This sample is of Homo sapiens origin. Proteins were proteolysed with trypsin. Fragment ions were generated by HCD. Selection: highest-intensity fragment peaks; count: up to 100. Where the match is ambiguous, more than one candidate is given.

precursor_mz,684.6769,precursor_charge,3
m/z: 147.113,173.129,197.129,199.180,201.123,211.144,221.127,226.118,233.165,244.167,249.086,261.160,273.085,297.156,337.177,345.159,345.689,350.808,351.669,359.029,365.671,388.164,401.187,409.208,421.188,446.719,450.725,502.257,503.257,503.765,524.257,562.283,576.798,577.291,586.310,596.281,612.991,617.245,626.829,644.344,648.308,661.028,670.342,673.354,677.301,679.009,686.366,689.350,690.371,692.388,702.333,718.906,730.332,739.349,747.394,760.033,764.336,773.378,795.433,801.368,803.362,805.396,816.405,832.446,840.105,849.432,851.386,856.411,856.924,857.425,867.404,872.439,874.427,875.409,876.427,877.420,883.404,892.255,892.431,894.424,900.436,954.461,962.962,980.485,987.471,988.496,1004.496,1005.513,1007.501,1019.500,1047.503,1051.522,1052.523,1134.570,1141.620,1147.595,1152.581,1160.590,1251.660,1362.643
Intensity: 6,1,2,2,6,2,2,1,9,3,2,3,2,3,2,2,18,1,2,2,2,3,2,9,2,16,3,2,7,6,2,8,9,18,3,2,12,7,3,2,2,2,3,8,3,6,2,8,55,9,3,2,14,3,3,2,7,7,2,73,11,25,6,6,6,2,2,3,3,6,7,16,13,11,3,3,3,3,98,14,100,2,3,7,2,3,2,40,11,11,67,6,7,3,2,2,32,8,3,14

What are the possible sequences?
[+43.0058]-GDGMRGLAVFISDIRNC[+57.0215]K (99%)

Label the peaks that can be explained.
147.113 y1+
173.129 internal-IS-CO
201.123 internal-IS
233.165 internal-FI-CO
261.160 internal-FI
273.085 b3+
337.177 y5-NH3++
345.689 y5++
365.671 b7++
401.187 b8++
421.188 y3+
446.719 y7++
450.725 b9++
503.257 y8++
524.257 b10++
576.798 y9++
577.291 y4+
612.991 y16+++
617.245 b6+
673.354 y5-NH3+
679.009 prec-NH3+++
690.371 y5+
702.333 a7+
730.332 b7+
773.378 a8+
801.368 b8+
805.396 y6+
872.439 a9+
874.427 y7-H2O+
875.409 y7-NH3+
883.404 b9-NH3+
892.431 y7+
900.436 b9+
988.496 y8-NH3+
1005.513 y8+
1047.503 b10+
1134.570 y9-H2O+
1152.581 y9+
1160.590 b11+
1251.660 y10+
1362.643 b13+